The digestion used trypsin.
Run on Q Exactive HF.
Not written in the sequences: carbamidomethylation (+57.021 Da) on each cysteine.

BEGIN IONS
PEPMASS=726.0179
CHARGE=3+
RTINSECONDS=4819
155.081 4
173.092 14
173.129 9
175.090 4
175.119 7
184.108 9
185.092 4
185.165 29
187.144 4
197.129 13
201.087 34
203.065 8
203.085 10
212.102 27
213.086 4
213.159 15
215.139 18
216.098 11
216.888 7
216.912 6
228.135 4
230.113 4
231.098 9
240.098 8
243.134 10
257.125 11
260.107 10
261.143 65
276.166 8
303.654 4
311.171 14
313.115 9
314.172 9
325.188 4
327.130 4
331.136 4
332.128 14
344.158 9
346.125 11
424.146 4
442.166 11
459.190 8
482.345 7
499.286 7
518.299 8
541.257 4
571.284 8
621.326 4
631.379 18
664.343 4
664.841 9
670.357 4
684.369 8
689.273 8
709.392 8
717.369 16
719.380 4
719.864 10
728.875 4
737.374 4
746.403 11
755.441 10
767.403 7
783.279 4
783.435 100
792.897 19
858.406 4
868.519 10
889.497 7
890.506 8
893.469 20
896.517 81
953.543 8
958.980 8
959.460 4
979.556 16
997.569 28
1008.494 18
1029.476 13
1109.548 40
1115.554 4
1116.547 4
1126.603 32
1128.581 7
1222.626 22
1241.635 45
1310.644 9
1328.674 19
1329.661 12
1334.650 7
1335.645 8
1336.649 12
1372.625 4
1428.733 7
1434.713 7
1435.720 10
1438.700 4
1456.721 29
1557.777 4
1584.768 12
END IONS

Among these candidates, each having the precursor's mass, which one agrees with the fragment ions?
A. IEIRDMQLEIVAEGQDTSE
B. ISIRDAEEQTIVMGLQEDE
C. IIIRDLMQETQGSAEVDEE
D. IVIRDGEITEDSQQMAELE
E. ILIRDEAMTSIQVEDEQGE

D. Matches among the b and y ions: 5 for A, 0 for B, 0 for C, 17 for D and 0 for E.

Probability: 99%
Interpreted peaks:
  173.09 int. AE-CO
  175.09 int. MA-CO
  185.17 a2
  187.14 int. IT-CO
  197.13 int. IT-H2O
  201.09 int. AE
  203.07 int. DS
  203.09 int. MA
  213.09 int. TE-H2O
  213.16 b2
  215.14 int. IT
  216.10 int. SQ
  231.10 int. TE
  243.13 y2-H2O
  257.13 int. QQ
  260.11 int. QM
  261.14 y2
  314.17 int. AEL
  332.13 int. MAE
  344.16 int. SQQ
  346.13 int. TED
  482.35 b4
  499.29 b9^2+
  621.33 b11^2+
  664.84 b12^2+
  719.86 b13-H2O^2+
  728.88 b13^2+
  755.44 a7
  783.44 b7
  792.90 b14^2+
  858.41 b15^2+
  868.52 a8
  896.52 b8
  979.56 b9-H2O
  997.57 b9
  1126.60 b10
  1241.64 b11
  1310.64 b12-H2O
  1328.67 b12
  1428.73 a13
  1438.70 b13-H2O
  1456.72 b13
  1584.77 b14